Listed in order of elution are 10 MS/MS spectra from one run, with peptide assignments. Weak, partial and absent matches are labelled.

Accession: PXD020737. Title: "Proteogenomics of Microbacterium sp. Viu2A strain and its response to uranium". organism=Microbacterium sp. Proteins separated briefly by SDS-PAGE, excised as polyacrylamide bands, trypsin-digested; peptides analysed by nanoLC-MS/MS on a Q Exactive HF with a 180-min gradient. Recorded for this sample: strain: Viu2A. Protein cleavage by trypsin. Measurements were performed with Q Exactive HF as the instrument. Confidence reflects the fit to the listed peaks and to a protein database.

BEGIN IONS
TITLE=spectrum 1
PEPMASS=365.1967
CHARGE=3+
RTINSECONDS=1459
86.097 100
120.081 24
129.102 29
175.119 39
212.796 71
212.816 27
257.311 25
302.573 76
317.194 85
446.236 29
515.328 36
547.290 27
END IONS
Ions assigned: 175.119 -> y1, 317.194 -> y3, 446.236 -> y4, 547.290 -> b5, 86.097 -> imm(L/I)
Best match: GRGYLTEAAR - 90%
Elemental formula: C46H76N16O15
Precursor mass error: +0.6 ppm
Intensity explained: 49%
Bonds covered: 4 of 9
Neutral mass: 1092.568 Da

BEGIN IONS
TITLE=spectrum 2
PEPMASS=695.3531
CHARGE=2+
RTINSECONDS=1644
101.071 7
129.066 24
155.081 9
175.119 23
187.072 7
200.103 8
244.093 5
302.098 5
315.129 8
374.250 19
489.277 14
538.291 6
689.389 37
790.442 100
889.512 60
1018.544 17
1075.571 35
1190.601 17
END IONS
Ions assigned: 175.119 -> y1, 374.250 -> y3, 489.277 -> y4, 689.389 -> y6, 790.442 -> y7, 889.512 -> y8, 1018.544 -> y9, 1075.571 -> y10, 538.291 -> y10^2, 1190.601 -> y11, 129.066 -> b2, 200.103 -> b3, 315.129 -> b4, 101.071 -> a2, 187.072 -> internal-AD, 244.093 -> internal-ADG, 302.098 -> internal-DGE
Best match: GAADGEVTSIDAKR - 99%
Elemental formula: C56H96N18O23
Precursor mass error: +1.5 ppm
Intensity explained: 98%
Bonds covered: 10 of 13
Neutral mass: 1388.692 Da

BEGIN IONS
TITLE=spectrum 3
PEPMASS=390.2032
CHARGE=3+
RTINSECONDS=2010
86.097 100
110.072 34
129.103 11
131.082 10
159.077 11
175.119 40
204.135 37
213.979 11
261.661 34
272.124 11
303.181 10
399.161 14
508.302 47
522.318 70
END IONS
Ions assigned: 175.119 -> y1, 522.318 -> y4, 261.661 -> y4^2, 303.181 -> y5-18^2, 86.097 -> imm(L/I), 110.072 -> imm(H)
Best match: EDLSTTPHLR - 30%; EDLSTTPHIR - 30%
Neutral mass: 1167.588 Da

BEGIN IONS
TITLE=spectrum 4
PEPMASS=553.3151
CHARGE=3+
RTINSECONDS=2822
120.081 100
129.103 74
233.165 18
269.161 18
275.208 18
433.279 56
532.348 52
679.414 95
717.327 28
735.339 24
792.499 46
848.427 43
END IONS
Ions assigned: 275.208 -> y2, 433.279 -> y4, 532.348 -> y5, 679.414 -> y6, 792.499 -> y7, 129.103 -> y1-18, 735.339 -> b8-18, 848.427 -> b9-18, 120.081 -> imm(F)
Best match: ETVAHGGTILFVGTKK - 90%
Elemental formula: C75H124N20O22
Precursor mass error: +2.1 ppm
Intensity explained: 89%
Bonds covered: 5 of 15
Neutral mass: 1656.923 Da

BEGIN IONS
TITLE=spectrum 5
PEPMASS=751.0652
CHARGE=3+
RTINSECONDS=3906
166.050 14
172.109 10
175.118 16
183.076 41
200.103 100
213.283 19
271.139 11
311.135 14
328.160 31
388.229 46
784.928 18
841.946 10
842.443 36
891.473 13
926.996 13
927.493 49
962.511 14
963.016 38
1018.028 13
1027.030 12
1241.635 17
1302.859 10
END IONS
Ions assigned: 175.118 -> y1, 388.229 -> y4, 1241.635 -> y13, 841.946 -> y17^2, 891.473 -> y18^2, 926.996 -> y19^2, 962.511 -> y20^2, 200.103 -> b2, 328.160 -> b3, 1018.028 -> y21-17^2, 183.076 -> b2-17, 311.135 -> b3-17, 172.109 -> a2, 271.139 -> internal-QAA
Best match: AQQAAVDAVRPGITAAEVDAAAR - 90%
Elemental formula: C94H159N31O33
Precursor mass error: +0.9 ppm
Intensity explained: 64%
Bonds covered: 8 of 22
Neutral mass: 2250.174 Da

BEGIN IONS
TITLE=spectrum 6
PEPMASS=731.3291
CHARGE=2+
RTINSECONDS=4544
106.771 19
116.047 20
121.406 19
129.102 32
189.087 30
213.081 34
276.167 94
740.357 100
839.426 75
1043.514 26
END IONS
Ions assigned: 276.167 -> y2, 740.357 -> y6, 839.426 -> y7, 1043.514 -> y9, 189.087 -> a2
Best match: DTSDGFVSYVDTR - 90%
Elemental formula: C62H92N16O25
Precursor mass error: +1.2 ppm
Intensity explained: 72%
Bonds covered: 4 of 12
Neutral mass: 1460.644 Da

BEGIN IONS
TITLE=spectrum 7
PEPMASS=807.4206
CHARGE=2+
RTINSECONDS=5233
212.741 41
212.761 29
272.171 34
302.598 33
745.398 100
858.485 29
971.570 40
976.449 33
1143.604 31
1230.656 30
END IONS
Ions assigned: 272.171 -> y2, 745.398 -> y6, 858.485 -> y7, 971.570 -> y8, 1143.604 -> y10, 1230.656 -> y11
Best match: TGAGPSGDLIWSTVPR - 90%
Elemental formula: C71H112N20O23
Precursor mass error: +3.5 ppm
Intensity explained: 66%
Bonds covered: 6 of 15
Neutral mass: 1612.827 Da

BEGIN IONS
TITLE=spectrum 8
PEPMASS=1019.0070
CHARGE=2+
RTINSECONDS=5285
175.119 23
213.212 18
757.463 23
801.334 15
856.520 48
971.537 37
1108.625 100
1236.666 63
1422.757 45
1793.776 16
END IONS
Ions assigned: 175.119 -> y1, 757.463 -> y6, 856.520 -> y7, 971.537 -> y8, 1108.625 -> y9, 1236.666 -> y10, 1422.757 -> y11, 801.334 -> b7
Best match: IADEDAWQHDVQIELVR - 90%
Elemental formula: C89H137N25O30
Precursor mass error: +1.5 ppm
Intensity explained: 91%
Bonds covered: 7 of 16
Neutral mass: 2035.999 Da

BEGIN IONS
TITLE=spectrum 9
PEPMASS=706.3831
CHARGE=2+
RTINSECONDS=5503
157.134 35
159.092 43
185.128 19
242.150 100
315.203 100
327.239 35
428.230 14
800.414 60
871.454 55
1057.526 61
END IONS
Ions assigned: 315.203 -> y3, 800.414 -> y8, 871.454 -> y9, 1057.526 -> y10, 185.128 -> b2, 242.150 -> b3, 157.134 -> a2, 428.230 -> internal-AGLW, 159.092 -> imm(W)
Best match: IAGLWAGVDVDPAK - 90%
Elemental formula: C65H102N16O19
Precursor mass error: +0.7 ppm
Intensity explained: 93%
Bonds covered: 6 of 13
Neutral mass: 1410.752 Da

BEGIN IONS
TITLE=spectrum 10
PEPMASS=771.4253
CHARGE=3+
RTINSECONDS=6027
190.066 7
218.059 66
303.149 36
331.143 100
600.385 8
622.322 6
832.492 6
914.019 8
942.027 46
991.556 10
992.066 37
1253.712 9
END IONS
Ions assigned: 600.385 -> y6, 1253.712 -> y12, 942.027 -> y18^2, 991.556 -> y19^2, 218.059 -> b2, 331.143 -> b3, 622.322 -> b12^2, 190.066 -> a2, 303.149 -> a3
Best match: C(cam)GIVGYVGPRPSQDILLAGLAR - 90%
Elemental formula: C102H170N30O29S
Precursor mass error: +3.0 ppm
Intensity explained: 85%
Bonds covered: 6 of 21
Neutral mass: 2311.254 Da